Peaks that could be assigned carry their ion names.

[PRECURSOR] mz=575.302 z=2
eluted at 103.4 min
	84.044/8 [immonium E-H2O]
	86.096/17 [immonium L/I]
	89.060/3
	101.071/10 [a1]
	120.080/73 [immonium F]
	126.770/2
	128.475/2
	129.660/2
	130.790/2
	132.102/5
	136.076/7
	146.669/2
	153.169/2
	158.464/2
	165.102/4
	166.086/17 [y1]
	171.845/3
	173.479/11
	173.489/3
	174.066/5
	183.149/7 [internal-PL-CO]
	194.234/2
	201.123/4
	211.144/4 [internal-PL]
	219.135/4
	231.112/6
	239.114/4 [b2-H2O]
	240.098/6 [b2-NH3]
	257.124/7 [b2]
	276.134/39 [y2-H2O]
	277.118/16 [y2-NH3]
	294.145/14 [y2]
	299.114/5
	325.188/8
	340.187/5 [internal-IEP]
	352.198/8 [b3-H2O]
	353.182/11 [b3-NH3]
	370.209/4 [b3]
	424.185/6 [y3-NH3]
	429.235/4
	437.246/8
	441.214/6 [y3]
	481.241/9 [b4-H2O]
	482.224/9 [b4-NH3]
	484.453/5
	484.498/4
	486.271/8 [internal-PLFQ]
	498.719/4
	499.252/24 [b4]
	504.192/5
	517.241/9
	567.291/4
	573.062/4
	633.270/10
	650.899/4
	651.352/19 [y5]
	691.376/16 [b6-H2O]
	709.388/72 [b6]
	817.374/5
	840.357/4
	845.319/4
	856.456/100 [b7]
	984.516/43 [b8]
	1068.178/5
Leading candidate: QQIEPLFQF [0.99]
Calculated monoisotopic mass: 1148.5866 Da
Matched intensity: 78%
Bonds covered: 6 of 8
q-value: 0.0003
Source protein: Kinase D-interacting substrate of 220 kDa (KIDINS220, Q9ULH0)
Taxon: Homo sapiens

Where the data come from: Taxonomy: Homo sapiens. The sample: run type: fraction series; strain: SK-N-MC expressing HLA-A*02:01; material: cells; health: Ewing sarcoma; treatment: untreated; extract: HLA class I peptides (bb7.2 immunoprecipitation); fraction: 7. The peptides were analyzed without enzymatic digestion. Acquisition was done on Orbitrap Fusion.